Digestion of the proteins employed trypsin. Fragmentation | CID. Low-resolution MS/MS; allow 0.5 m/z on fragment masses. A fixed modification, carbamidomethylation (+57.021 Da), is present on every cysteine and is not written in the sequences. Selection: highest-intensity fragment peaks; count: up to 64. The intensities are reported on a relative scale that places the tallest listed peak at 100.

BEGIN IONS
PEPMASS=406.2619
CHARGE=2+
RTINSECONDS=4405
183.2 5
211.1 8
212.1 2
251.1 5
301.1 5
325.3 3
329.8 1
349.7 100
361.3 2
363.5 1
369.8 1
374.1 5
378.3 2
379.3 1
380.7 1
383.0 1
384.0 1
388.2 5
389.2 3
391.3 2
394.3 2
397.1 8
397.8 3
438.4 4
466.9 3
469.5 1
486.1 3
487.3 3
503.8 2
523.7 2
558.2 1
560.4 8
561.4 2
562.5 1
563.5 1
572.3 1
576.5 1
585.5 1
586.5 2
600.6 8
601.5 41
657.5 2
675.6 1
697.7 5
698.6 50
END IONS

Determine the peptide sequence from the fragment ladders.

The precursor ion (m/z 406.2619, charge 2+) has a neutral mass of 810.509 Da.

Stepping through the y ions from the C-terminus, beginning from water plus a proton (19.018):
y ion 325.3: +306.3 = a gap that this step does not resolve
y ion 438.4: +113.1 = L/I
y ion 601.5: +163.1 = Y
y ion 698.6: +97.1 = P
From the last y ion to the whole peptide (MH+): 112.9 = L/I

b ladder from the N-terminus, baseline proton = 1.007:
b ion 600.6: +599.6 = a gap that this step does not resolve
b ion 657.5: +56.9 = G
Final b -> MH+ less water: 136.0 = a gap that this step does not resolve

Joining the ladders at b 600.6 and y 325.3: 113.4 = L/I

Result: LPYLLG[gap 136.0], incomplete where a mass is shown. Each L may be isoleucine.

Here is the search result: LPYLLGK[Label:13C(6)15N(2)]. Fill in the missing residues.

K[Label:13C(6)15N(2)] accounts for the 136.0 gap (calc. 136.109).
The peptide's calculated mass is 810.509 Da.

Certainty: confident, 99%
Identified fragments: 183.2 [a2]; 325.3 [y3]; 349.7 [y6²⁺]; 438.4 [y4]; 600.6 [b5]; 601.5 [y5]; 657.5 [b6]; 698.6 [y6]